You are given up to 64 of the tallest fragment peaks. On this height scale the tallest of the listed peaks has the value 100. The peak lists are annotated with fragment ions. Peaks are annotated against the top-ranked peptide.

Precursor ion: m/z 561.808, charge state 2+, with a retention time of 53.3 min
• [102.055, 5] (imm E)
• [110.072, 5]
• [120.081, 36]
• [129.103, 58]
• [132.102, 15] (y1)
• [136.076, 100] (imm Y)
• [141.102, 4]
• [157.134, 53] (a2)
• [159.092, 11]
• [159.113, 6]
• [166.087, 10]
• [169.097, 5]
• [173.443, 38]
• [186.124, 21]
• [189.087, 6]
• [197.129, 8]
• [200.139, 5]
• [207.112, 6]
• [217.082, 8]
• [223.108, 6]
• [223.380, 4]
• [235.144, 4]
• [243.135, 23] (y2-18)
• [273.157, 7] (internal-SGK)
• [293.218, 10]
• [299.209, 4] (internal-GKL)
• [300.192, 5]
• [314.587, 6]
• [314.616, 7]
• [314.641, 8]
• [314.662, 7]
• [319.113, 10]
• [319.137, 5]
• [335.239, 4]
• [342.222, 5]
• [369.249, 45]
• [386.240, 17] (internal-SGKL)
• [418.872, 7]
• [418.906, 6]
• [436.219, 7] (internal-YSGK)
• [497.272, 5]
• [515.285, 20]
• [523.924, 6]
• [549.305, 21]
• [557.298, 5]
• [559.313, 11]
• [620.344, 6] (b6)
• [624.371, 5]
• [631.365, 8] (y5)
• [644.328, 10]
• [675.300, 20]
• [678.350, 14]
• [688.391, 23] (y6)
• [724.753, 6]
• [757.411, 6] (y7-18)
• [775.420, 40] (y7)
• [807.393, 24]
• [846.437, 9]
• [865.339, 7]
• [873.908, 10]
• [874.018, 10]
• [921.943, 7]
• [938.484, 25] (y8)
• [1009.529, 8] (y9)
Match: LAYSGKLEEL - 99%
Calculated mass: 1121.5968 Da
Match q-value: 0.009
Observed mass: 1121.601 Da
Residues the ladder does not order: L7-E9

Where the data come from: The sample was prepared from Homo sapiens. These are peptides measured without any protease digest. Instrument used: Orbitrap Fusion.